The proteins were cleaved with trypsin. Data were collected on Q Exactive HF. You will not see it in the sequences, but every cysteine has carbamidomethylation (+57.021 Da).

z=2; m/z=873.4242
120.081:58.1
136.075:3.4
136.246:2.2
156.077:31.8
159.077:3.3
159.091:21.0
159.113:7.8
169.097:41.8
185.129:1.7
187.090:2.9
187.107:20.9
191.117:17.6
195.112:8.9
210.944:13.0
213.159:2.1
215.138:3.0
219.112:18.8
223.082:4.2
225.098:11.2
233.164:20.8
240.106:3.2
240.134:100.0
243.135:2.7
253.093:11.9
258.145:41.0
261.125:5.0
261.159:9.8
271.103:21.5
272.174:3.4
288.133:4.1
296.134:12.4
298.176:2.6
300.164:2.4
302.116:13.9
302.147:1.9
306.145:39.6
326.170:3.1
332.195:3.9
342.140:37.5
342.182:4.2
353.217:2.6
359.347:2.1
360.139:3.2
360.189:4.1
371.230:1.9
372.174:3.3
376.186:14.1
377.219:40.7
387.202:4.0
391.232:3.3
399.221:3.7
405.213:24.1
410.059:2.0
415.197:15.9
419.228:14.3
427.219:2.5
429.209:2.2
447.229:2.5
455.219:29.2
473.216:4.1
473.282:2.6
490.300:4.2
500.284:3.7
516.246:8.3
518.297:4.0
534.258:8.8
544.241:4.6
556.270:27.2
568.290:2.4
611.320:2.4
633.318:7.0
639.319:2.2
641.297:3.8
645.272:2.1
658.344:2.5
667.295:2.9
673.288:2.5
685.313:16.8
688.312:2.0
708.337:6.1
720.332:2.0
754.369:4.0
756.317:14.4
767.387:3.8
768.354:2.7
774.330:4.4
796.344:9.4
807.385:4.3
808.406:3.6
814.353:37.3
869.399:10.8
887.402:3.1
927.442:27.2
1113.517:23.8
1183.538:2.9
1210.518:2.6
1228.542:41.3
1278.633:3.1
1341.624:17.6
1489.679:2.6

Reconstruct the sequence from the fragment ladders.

The 2+ precursor at m/z 873.4242 corresponds to a neutral mass of 1744.834 Da.

The y ladder begins at 19.018 (water plus a proton) and is read from the C-terminus:
y1 156.077: +137.059 = H
y2 271.103: +115.026 = possibly D
y3 342.140: +71.037 = A
y4 455.219: +113.079 = L/I
y5 556.270: +101.051 = T
y6 685.313: +129.043 = E
y7 814.353: +129.040 = E
y8 927.442: +113.089 = L/I
y9 1113.517: +186.075 = W
y10 1228.542: +115.025 = D
y11 1341.624: +113.082 = L/I
The whole peptide (MH+) lies 404.22 above the last y ion, matching an unread stretch

b series (read from the N-terminus; start 1.007, a proton):
b2 187.107: +186.100 = a mass that would fit S + V
b3 258.145: +71.038 = A
b4 405.213: +147.068 = F
b5 518.297: +113.084 = L/I
b6 633.318: +115.021 = D

These singly charged ions give only part of the sequence: {186.100}AFLDWLEETLA{115.026}H. I and L are not distinguished.

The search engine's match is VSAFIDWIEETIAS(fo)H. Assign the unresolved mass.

The gap of 186.100 is VS, calculated 186.100.
The gap of 115.026 is S(fo), calculated 115.027.
Total: 1744.831 Da calculated, 1744.834 Da from the precursor.

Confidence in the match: fairly high, 90%
Matched peaks:
- 156.077: y1
- 271.103: y2
- 342.140: y3
- 455.219: y4
- 556.270: y5
- 685.313: y6
- 814.353: y7
- 927.442: y8
- 1113.517: y9
- 1228.542: y10
- 1341.624: y11
- 187.107: b2
- 258.145: b3
- 405.213: b4
- 518.297: b5
- 633.318: b6
- 253.093: y2-H2O
- 667.295: y6-H2O
- 796.344: y7-H2O
- 169.097: b2-H2O
- 240.134: b3-H2O
- 387.202: b4-H2O
- 500.284: b5-H2O
- 159.113: a2
- 377.219: a4
- 490.300: a5
- 159.077: internal SA
- 185.129: internal IA
- 191.117: internal AF-CO
- 215.138: internal TI
- 219.112: internal AF
- 233.164: internal FI-CO
- 243.135: internal IE
- 261.159: internal FI
- 288.133: internal SAF-H2O
- 306.145: internal SAF
- 332.195: internal AFI
- 360.139: internal EET
- 372.174: internal IEE
- 376.186: internal FID
- 415.197: internal IDW
- 419.228: internal SAFI
- 429.209: internal WIE
- 544.241: internal DWIE
- 120.081: immonium F
- 159.091: immonium W